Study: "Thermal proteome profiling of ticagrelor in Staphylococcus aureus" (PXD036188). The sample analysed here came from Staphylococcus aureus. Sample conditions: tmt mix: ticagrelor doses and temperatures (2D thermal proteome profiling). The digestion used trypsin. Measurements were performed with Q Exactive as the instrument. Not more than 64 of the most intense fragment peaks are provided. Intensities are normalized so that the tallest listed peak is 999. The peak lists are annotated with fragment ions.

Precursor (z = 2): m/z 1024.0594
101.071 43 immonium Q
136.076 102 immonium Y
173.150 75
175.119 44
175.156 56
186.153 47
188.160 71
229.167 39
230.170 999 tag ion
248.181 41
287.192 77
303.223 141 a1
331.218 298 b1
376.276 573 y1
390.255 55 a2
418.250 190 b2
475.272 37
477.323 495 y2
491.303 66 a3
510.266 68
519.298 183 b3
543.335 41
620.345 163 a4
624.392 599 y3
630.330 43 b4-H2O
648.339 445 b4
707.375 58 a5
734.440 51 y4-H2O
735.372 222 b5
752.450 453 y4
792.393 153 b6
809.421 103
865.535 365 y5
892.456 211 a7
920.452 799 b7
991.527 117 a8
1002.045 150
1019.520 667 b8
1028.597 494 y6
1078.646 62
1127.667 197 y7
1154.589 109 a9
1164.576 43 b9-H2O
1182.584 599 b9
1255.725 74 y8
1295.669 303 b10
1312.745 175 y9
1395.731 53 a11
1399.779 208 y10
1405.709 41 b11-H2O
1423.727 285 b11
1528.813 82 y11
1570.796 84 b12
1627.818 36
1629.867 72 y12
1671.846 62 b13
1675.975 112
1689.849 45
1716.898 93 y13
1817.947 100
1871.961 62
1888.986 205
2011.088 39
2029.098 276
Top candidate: (+229.16)-TSTESGQVYLQFTK(+229.16), 0.99
PTMs: a TMT 6/10/11-plex tag on the N-terminus and a TMT 6/10/11-plex tag on K14
Elemental formula: C86[13C]8H149N19[15N]2O29
Calculated mass: 2046.1039 Da
Error: +0.2 ppm
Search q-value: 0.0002